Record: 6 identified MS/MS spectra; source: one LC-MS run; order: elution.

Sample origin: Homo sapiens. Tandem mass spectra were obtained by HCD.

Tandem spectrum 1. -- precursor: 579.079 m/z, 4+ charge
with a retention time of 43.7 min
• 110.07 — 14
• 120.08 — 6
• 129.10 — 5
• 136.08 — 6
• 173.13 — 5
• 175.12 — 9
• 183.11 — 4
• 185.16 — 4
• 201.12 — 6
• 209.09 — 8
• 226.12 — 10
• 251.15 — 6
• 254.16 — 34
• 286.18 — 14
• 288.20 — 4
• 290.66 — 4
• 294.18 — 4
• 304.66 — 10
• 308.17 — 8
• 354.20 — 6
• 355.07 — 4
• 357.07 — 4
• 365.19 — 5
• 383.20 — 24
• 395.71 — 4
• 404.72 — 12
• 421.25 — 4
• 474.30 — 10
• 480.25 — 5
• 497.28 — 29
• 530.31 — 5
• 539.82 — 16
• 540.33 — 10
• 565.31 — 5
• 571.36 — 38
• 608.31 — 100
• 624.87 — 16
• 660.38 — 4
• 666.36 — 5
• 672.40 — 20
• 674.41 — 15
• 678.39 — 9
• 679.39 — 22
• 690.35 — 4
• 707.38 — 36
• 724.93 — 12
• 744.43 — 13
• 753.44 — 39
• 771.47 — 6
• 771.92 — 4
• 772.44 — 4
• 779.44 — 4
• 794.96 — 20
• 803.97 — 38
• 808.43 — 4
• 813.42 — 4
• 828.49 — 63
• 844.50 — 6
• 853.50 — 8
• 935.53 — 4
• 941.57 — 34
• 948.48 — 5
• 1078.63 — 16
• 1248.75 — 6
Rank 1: RPEPQVTGTVGLHLGVTPSVIR
Conf.: 0.99
PTMs: none
Ion assignments:
• 110.07 — 14 = imm. H
• 120.08 — 6 = ?
• 129.10 — 5 = ?
• 136.08 — 6 = ?
• 173.13 — 5 = internal VT-CO
• 175.12 — 9 = y1
• 183.11 — 4 = internal VT-H2O
• 185.16 — 4 = ?
• 201.12 — 6 = internal VT
• 209.09 — 8 = ?
• 226.12 — 10 = internal PQ
• 251.15 — 6 = internal LH
• 254.16 — 34 = b2
• 286.18 — 14 = y5^2
• 288.20 — 4 = y2
• 290.66 — 4 = ?
• 294.18 — 4 = ?
• 304.66 — 10 = b5^2
• 308.17 — 8 = internal GLH
• 354.20 — 6 = b6^2
• 355.07 — 4 = ?
• 357.07 — 4 = ?
• 365.19 — 5 = b3-H2O
• 383.20 — 24 = b3
• 395.71 — 4 = b7-H2O^2
• 404.72 — 12 = b7^2
• 421.25 — 4 = internal GLHL
• 474.30 — 10 = y4
• 480.25 — 5 = b4
• 497.28 — 29 = ?
• 530.31 — 5 = ?
• 539.82 — 16 = y10^2
• 540.33 — 10 = ?
• 565.31 — 5 = ?
• 571.36 — 38 = y5
• 608.31 — 100 = b5
• 624.87 — 16 = y12^2
• 660.38 — 4 = ?
• 666.36 — 5 = ?
• 672.40 — 20 = y6
• 674.41 — 15 = y13^2
• 678.39 — 9 = ?
• 679.39 — 22 = a6
• 690.35 — 4 = b6-NH3
• 707.38 — 36 = b6
• 724.93 — 12 = y14^2
• 744.43 — 13 = y15-H2O^2
• 753.44 — 39 = y15^2
• 771.47 — 6 = y7
• 771.92 — 4 = b15^2
• 772.44 — 4 = ?
• 779.44 — 4 = ?
• 794.96 — 20 = y16-H2O^2
• 803.97 — 38 = y16^2
• 808.43 — 4 = b7
• 813.42 — 4 = ?
• 828.49 — 63 = y8
• 844.50 — 6 = y17-H2O^2
• 853.50 — 8 = y17^2
• 935.53 — 4 = ?
• 941.57 — 34 = y9
• 948.48 — 5 = b9-H2O
• 1078.63 — 16 = y10
• 1248.75 — 6 = y12

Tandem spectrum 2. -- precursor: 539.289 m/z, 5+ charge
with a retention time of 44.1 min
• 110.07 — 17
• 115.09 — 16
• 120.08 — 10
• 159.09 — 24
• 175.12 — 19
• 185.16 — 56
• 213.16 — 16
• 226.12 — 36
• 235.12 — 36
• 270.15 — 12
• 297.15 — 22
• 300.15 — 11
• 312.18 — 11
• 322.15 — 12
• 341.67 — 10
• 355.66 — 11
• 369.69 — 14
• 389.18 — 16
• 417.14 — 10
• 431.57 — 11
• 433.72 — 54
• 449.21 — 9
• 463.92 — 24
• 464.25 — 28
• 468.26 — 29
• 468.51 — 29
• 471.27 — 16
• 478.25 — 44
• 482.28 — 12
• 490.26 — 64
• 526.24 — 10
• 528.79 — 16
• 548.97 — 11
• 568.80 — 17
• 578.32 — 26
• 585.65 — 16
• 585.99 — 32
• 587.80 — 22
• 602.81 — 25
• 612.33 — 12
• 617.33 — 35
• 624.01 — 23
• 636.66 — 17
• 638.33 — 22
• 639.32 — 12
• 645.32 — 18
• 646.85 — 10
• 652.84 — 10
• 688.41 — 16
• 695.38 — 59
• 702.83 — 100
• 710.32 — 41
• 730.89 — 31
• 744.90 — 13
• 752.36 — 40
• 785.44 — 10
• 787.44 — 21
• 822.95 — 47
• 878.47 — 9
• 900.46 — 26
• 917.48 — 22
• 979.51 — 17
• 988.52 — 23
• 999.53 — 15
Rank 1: RSPHPYQLPQALAPHVDFVGGLHR
Conf.: 0.99
PTMs: none
Ion assignments:
• 110.07 — 17 = imm. H
• 115.09 — 16 = ?
• 120.08 — 10 = imm. F
• 159.09 — 24 = ?
• 175.12 — 19 = y1
• 185.16 — 56 = ?
• 213.16 — 16 = ?
• 226.12 — 36 = ?
• 235.12 — 36 = ?
• 270.15 — 12 = y5^2
• 297.15 — 22 = internal PQA
• 300.15 — 11 = ?
• 312.18 — 11 = y2
• 322.15 — 12 = internal SPH
• 341.67 — 10 = ?
• 355.66 — 11 = ?
• 369.69 — 14 = b6^2
• 389.18 — 16 = internal PYQ
• 417.14 — 10 = ?
• 431.57 — 11 = ?
• 433.72 — 54 = b7^2
• 449.21 — 9 = internal PHVD
• 463.92 — 24 = ?
• 464.25 — 28 = ?
• 468.26 — 29 = ?
• 468.51 — 29 = ?
• 471.27 — 16 = ?
• 478.25 — 44 = b4
• 482.28 — 12 = y4
• 490.26 — 64 = b8^2
• 526.24 — 10 = internal HPYQ
• 528.79 — 16 = ?
• 548.97 — 11 = ?
• 568.80 — 17 = y10^2
• 578.32 — 26 = ?
• 585.65 — 16 = ?
• 585.99 — 32 = ?
• 587.80 — 22 = ?
• 602.81 — 25 = b10^2
• 612.33 — 12 = ?
• 617.33 — 35 = y11^2
• 624.01 — 23 = ?
• 636.66 — 17 = b17^3
• 638.33 — 22 = b11^2
• 639.32 — 12 = ?
• 645.32 — 18 = ?
• 646.85 — 10 = ?
• 652.84 — 10 = y12^2
• 688.41 — 16 = ?
• 695.38 — 59 = ?
• 702.83 — 100 = ?
• 710.32 — 41 = ?
• 730.89 — 31 = ?
• 744.90 — 13 = y14^2
• 752.36 — 40 = ?
• 785.44 — 10 = y7
• 787.44 — 21 = ?
• 822.95 — 47 = ?
• 878.47 — 9 = ?
• 900.46 — 26 = y8
• 917.48 — 22 = ?
• 979.51 — 17 = b8
• 988.52 — 23 = ?
• 999.53 — 15 = y9

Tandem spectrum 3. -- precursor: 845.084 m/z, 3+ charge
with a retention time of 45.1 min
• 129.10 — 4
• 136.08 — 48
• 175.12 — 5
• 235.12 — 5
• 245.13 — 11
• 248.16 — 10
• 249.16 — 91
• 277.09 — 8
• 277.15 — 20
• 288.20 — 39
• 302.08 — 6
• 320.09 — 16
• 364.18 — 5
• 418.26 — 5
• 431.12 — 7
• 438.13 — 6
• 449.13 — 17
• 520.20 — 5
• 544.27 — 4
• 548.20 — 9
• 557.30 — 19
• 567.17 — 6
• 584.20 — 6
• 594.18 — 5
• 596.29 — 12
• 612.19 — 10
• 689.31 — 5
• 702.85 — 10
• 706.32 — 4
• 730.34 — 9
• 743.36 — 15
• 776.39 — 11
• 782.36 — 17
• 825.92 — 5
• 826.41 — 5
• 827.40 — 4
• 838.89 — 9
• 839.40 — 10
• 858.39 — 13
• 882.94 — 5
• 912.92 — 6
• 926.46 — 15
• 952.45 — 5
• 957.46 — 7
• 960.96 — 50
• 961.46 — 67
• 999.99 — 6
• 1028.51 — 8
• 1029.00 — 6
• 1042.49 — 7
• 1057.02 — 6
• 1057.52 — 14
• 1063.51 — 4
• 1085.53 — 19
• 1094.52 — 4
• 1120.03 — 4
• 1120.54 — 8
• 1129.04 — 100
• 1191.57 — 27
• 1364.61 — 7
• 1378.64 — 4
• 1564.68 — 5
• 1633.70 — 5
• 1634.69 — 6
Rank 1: YISGGGFSNVFPRPSYQEEAVTK
Conf.: 0.99
PTMs: none
Ion assignments:
• 129.10 — 4 = y1-H2O
• 136.08 — 48 = imm. Y
• 175.12 — 5 = ?
• 235.12 — 5 = ?
• 245.13 — 11 = internal FP
• 248.16 — 10 = y2
• 249.16 — 91 = a2
• 277.09 — 8 = ?
• 277.15 — 20 = b2
• 288.20 — 39 = ?
• 302.08 — 6 = ?
• 320.09 — 16 = ?
• 364.18 — 5 = b3
• 418.26 — 5 = y4
• 431.12 — 7 = ?
• 438.13 — 6 = ?
• 449.13 — 17 = ?
• 520.20 — 5 = ?
• 544.27 — 4 = ?
• 548.20 — 9 = ?
• 557.30 — 19 = ?
• 567.17 — 6 = ?
• 584.20 — 6 = ?
• 594.18 — 5 = ?
• 596.29 — 12 = ?
• 612.19 — 10 = ?
• 689.31 — 5 = ?
• 702.85 — 10 = y12^2
• 706.32 — 4 = ?
• 730.34 — 9 = ?
• 743.36 — 15 = ?
• 776.39 — 11 = y13^2
• 782.36 — 17 = ?
• 825.92 — 5 = y14^2
• 826.41 — 5 = ?
• 827.40 — 4 = ?
• 838.89 — 9 = ?
• 839.40 — 10 = precursor-NH3^3
• 858.39 — 13 = ?
• 882.94 — 5 = y15^2
• 912.92 — 6 = ?
• 926.46 — 15 = y16^2
• 952.45 — 5 = ?
• 957.46 — 7 = ?
• 960.96 — 50 = ?
• 961.46 — 67 = ?
• 999.99 — 6 = y17^2
• 1028.51 — 8 = y18^2
• 1029.00 — 6 = ?
• 1042.49 — 7 = ?
• 1057.02 — 6 = y19^2
• 1057.52 — 14 = y19^2 isotope
• 1063.51 — 4 = ?
• 1085.53 — 19 = y20^2
• 1094.52 — 4 = ?
• 1120.03 — 4 = y21-H2O^2
• 1120.54 — 8 = y21-NH3^2
• 1129.04 — 100 = y21^2
• 1191.57 — 27 = ?
• 1364.61 — 7 = ?
• 1378.64 — 4 = ?
• 1564.68 — 5 = ?
• 1633.70 — 5 = ?
• 1634.69 — 6 = ?

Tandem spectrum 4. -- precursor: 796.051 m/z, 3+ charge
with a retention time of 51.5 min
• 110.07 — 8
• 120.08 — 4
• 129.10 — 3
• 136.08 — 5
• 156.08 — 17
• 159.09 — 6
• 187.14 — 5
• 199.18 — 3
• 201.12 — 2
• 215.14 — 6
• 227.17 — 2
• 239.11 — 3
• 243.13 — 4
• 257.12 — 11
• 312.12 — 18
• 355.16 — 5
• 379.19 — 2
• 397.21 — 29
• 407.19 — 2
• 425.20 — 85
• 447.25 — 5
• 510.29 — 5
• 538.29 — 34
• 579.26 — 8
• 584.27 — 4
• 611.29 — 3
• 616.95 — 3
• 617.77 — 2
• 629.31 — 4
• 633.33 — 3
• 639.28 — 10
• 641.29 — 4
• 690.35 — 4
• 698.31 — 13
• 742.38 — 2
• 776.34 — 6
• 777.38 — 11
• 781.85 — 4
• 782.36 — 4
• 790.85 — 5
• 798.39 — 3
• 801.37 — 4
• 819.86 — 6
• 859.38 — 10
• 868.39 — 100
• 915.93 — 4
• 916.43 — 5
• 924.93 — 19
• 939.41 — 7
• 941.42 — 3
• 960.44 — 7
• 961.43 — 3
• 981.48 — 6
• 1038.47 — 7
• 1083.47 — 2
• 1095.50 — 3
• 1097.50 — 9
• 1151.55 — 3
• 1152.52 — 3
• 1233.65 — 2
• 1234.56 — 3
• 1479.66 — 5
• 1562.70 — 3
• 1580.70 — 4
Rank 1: [Gln->pyro-Glu]-QAELLLPGAEFHHYVGGPTETH
Conf.: 0.99
PTMs: cyclisation to pyroglutamate on the N-terminus
Ion assignments:
• 110.07 — 8 = imm. H
• 120.08 — 4 = imm. F
• 129.10 — 3 = ?
• 136.08 — 5 = imm. Y
• 156.08 — 17 = y1
• 159.09 — 6 = ?
• 187.14 — 5 = ?
• 199.18 — 3 = internal LL-CO
• 201.12 — 2 = ?
• 215.14 — 6 = internal EL-CO
• 227.17 — 2 = internal LL
• 239.11 — 3 = y2-H2O
• 243.13 — 4 = internal EL
• 257.12 — 11 = y2
• 312.12 — 18 = b3
• 355.16 — 5 = internal PGAE
• 379.19 — 2 = ?
• 397.21 — 29 = a4
• 407.19 — 2 = b4-H2O
• 425.20 — 85 = b4
• 447.25 — 5 = ?
• 510.29 — 5 = a5
• 538.29 — 34 = b5
• 579.26 — 8 = ?
• 584.27 — 4 = y5
• 611.29 — 3 = ?
• 616.95 — 3 = ?
• 617.77 — 2 = ?
• 629.31 — 4 = ?
• 633.33 — 3 = ?
• 639.28 — 10 = internal PGAEFH
• 641.29 — 4 = y6
• 690.35 — 4 = ?
• 698.31 — 13 = y7
• 742.38 — 2 = ?
• 776.34 — 6 = ?
• 777.38 — 11 = ?
• 781.85 — 4 = ?
• 782.36 — 4 = ?
• 790.85 — 5 = ?
• 798.39 — 3 = ?
• 801.37 — 4 = ?
• 819.86 — 6 = y15^2
• 859.38 — 10 = y16-H2O^2
• 868.39 — 100 = y16^2
• 915.93 — 4 = y17-H2O^2
• 916.43 — 5 = y17-H2O^2 isotope
• 924.93 — 19 = y17^2
• 939.41 — 7 = ?
• 941.42 — 3 = ?
• 960.44 — 7 = y9
• 961.43 — 3 = ?
• 981.48 — 6 = y18^2
• 1038.47 — 7 = ?
• 1083.47 — 2 = ?
• 1095.50 — 3 = ?
• 1097.50 — 9 = y10
• 1151.55 — 3 = ?
• 1152.52 — 3 = ?
• 1233.65 — 2 = ?
• 1234.56 — 3 = y11
• 1479.66 — 5 = ?
• 1562.70 — 3 = ?
• 1580.70 — 4 = ?

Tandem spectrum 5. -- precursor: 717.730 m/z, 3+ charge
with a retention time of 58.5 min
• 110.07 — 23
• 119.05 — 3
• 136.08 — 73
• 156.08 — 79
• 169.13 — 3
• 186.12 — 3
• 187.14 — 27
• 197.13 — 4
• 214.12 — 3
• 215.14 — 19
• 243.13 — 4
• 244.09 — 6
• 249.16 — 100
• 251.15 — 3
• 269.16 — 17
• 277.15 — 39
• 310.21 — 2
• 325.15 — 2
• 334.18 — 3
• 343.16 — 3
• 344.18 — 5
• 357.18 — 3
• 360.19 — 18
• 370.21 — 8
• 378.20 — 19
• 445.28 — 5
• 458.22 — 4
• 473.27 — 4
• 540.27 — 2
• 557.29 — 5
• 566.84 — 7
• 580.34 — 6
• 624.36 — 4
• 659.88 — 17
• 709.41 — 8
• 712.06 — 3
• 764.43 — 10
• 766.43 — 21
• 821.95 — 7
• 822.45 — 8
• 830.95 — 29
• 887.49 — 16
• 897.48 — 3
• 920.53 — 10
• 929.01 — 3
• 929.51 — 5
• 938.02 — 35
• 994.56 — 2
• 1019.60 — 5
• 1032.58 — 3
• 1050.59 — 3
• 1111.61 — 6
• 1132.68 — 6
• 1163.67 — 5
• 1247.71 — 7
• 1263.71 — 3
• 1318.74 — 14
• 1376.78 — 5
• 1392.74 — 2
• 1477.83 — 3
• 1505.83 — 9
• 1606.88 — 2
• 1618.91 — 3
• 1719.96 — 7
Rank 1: YLTLENVADLVRPSPLTLH
Conf.: 0.99
PTMs: none
Ion assignments:
• 110.07 — 23 = imm. H
• 119.05 — 3 = ?
• 136.08 — 73 = imm. Y
• 156.08 — 79 = y1
• 169.13 — 3 = ?
• 186.12 — 3 = internal NV-CO
• 187.14 — 27 = internal LT-CO
• 197.13 — 4 = internal LT-H2O
• 214.12 — 3 = internal NV
• 215.14 — 19 = internal LT
• 243.13 — 4 = internal LE
• 244.09 — 6 = internal EN
• 249.16 — 100 = a2
• 251.15 — 3 = ?
• 269.16 — 17 = y2
• 277.15 — 39 = b2
• 310.21 — 2 = ?
• 325.15 — 2 = internal ENV-H2O
• 334.18 — 3 = ?
• 343.16 — 3 = internal ENV
• 344.18 — 5 = internal TLE
• 357.18 — 3 = internal LEN
• 360.19 — 18 = b3-H2O
• 370.21 — 8 = y3
• 378.20 — 19 = b3
• 445.28 — 5 = ?
• 458.22 — 4 = internal TLEN
• 473.27 — 4 = b4-H2O
• 540.27 — 2 = ?
• 557.29 — 5 = ?
• 566.84 — 7 = y10^2
• 580.34 — 6 = y5
• 624.36 — 4 = ?
• 659.88 — 17 = y12^2
• 709.41 — 8 = y13^2
• 712.06 — 3 = precursor-NH3^3
• 764.43 — 10 = y7
• 766.43 — 21 = y14^2
• 821.95 — 7 = y15-H2O^2
• 822.45 — 8 = y15-NH3^2
• 830.95 — 29 = y15^2
• 887.49 — 16 = y16^2
• 897.48 — 3 = ?
• 920.53 — 10 = y8
• 929.01 — 3 = y17-H2O^2
• 929.51 — 5 = y17-NH3^2
• 938.02 — 35 = y17^2
• 994.56 — 2 = y18^2
• 1019.60 — 5 = y9
• 1032.58 — 3 = ?
• 1050.59 — 3 = ?
• 1111.61 — 6 = ?
• 1132.68 — 6 = y10
• 1163.67 — 5 = ?
• 1247.71 — 7 = y11
• 1263.71 — 3 = ?
• 1318.74 — 14 = y12
• 1376.78 — 5 = ?
• 1392.74 — 2 = ?
• 1477.83 — 3 = ?
• 1505.83 — 9 = ?
• 1606.88 — 2 = ?
• 1618.91 — 3 = ?
• 1719.96 — 7 = ?

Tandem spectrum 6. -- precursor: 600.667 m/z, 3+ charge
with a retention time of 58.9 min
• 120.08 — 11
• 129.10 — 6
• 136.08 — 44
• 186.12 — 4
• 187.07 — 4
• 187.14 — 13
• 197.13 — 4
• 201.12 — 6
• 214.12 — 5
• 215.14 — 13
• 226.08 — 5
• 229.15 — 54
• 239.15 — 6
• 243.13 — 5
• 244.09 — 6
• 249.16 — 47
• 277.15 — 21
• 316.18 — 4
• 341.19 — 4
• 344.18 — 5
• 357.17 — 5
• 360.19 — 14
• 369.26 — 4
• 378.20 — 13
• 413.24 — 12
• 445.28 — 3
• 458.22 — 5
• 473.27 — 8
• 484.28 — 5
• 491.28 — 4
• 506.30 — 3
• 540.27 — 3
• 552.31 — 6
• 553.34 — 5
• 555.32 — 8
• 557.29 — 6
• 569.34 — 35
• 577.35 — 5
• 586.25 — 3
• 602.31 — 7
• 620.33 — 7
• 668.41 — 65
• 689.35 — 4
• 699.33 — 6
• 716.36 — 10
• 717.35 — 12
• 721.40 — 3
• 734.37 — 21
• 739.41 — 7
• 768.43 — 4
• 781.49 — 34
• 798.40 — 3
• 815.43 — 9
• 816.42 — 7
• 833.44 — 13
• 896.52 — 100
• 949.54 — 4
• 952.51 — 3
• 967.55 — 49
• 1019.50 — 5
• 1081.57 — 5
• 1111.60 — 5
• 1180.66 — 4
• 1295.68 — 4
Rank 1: YLTLENVADLVRPSPL
Conf.: 0.99
PTMs: none
Ion assignments:
• 120.08 — 11 = ?
• 129.10 — 6 = ?
• 136.08 — 44 = imm. Y
• 186.12 — 4 = internal NV-CO
• 187.07 — 4 = internal AD
• 187.14 — 13 = internal LT-CO
• 197.13 — 4 = internal LT-H2O
• 201.12 — 6 = ?
• 214.12 — 5 = internal NV
• 215.14 — 13 = internal LT
• 226.08 — 5 = internal EN-H2O
• 229.15 — 54 = y2
• 239.15 — 6 = ?
• 243.13 — 5 = internal LE
• 244.09 — 6 = internal EN
• 249.16 — 47 = a2
• 277.15 — 21 = b2
• 316.18 — 4 = y3
• 341.19 — 4 = internal RPS
• 344.18 — 5 = internal TLE
• 357.17 — 5 = internal LEN
• 360.19 — 14 = b3-H2O
• 369.26 — 4 = internal LVR
• 378.20 — 13 = b3
• 413.24 — 12 = y4
• 445.28 — 3 = ?
• 458.22 — 5 = internal TLEN
• 473.27 — 8 = b4-H2O
• 484.28 — 5 = y9^2
• 491.28 — 4 = b4
• 506.30 — 3 = ?
• 540.27 — 3 = ?
• 552.31 — 6 = y5-NH3
• 553.34 — 5 = ?
• 555.32 — 8 = ?
• 557.29 — 6 = ?
• 569.34 — 35 = y5
• 577.35 — 5 = ?
• 586.25 — 3 = ?
• 602.31 — 7 = b5-H2O
• 620.33 — 7 = b5
• 668.41 — 65 = y6
• 689.35 — 4 = ?
• 699.33 — 6 = ?
• 716.36 — 10 = b6-H2O
• 717.35 — 12 = b6-NH3
• 721.40 — 3 = ?
• 734.37 — 21 = b6
• 739.41 — 7 = ?
• 768.43 — 4 = ?
• 781.49 — 34 = y7
• 798.40 — 3 = ?
• 815.43 — 9 = b7-H2O
• 816.42 — 7 = ?
• 833.44 — 13 = b7
• 896.52 — 100 = y8
• 949.54 — 4 = y9-H2O
• 952.51 — 3 = ?
• 967.55 — 49 = y9
• 1019.50 — 5 = b9
• 1081.57 — 5 = ?
• 1111.60 — 5 = ?
• 1180.66 — 4 = y11
• 1295.68 — 4 = ?